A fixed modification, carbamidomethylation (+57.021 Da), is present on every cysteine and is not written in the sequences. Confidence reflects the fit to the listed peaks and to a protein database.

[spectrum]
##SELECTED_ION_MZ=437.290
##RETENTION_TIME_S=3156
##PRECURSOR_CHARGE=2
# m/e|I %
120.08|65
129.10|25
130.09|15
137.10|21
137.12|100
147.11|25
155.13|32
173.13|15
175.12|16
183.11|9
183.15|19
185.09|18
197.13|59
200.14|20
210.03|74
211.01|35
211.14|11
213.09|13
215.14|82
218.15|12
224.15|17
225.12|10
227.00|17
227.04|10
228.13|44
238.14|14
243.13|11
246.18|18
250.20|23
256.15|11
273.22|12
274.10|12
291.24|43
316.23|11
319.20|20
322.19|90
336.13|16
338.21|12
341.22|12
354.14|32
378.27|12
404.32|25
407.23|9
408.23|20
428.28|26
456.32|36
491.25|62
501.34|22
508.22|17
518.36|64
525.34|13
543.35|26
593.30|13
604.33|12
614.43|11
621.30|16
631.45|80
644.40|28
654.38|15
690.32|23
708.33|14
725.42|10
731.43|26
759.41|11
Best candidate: ELLNLK[+8.0142]K[+8.0142] (confidence 0.99)
Elemental formula: C27[13C]12H72N6[15N]4O11
Theoretical neutral mass: 872.5666 Da
Measured neutral mass: 872.565 Da
Fragment ions: 155.13 -> y1 +K[+8.0142], 291.24 -> y2 +K[+8.0142], 404.32 -> y3 +L, 518.36 -> y4 +N, 631.45 -> y5 +L, 316.23 -> y5^2, 243.13 -> b2 +EL, 137.12 -> y1-H2O, 273.22 -> y2-H2O, 501.34 -> y4-NH3, 614.43 -> y5-NH3, 225.12 -> b2-H2O, 338.21 -> b3-H2O, 215.14 -> a2, 428.28 -> parent-H2O^2, 341.22 -> int LLN

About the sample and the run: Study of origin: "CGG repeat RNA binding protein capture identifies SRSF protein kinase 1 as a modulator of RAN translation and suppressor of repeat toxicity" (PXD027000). The sample was taken from Homo sapiens. The enzyme used for digestion was trypsin. Spectra were acquired by HCD fragmentation; the instrument was Orbitrap Fusion.